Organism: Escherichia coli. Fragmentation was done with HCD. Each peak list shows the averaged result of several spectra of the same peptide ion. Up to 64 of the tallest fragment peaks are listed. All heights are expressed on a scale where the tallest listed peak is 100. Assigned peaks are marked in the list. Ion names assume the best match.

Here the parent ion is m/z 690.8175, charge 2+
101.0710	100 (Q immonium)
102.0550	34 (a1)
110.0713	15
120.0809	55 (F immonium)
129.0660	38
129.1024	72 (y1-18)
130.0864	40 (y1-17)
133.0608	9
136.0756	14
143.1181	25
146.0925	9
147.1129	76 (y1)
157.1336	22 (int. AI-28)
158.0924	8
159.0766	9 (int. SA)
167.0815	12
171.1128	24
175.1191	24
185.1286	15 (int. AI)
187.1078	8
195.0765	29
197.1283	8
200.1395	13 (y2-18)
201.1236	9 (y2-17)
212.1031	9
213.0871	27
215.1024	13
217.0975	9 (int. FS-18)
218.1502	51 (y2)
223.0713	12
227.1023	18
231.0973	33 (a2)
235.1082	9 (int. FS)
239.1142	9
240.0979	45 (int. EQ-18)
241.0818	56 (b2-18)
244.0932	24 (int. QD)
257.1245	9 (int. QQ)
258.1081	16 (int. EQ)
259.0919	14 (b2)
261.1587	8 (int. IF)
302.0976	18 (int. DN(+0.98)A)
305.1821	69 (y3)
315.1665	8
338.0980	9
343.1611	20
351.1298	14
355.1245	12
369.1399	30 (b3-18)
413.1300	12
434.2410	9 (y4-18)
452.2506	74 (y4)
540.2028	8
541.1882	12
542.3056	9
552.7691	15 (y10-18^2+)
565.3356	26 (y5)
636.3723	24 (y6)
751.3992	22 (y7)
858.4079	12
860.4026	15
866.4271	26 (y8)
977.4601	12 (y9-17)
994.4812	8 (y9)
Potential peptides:
1. EEQQDN(+0.98)AIFSAK: firm
Modifications: deamidation on N6
Chemical formula: C58H89N15O24
Calculated monoisotopic mass: 1379.6205 Da
Protein match: 2,3-bisphosphoglycerate-independent phosphoglycerate mutase (gpmI, P37689)
Protein's organism: Escherichia coli
Stretches of unproven order: none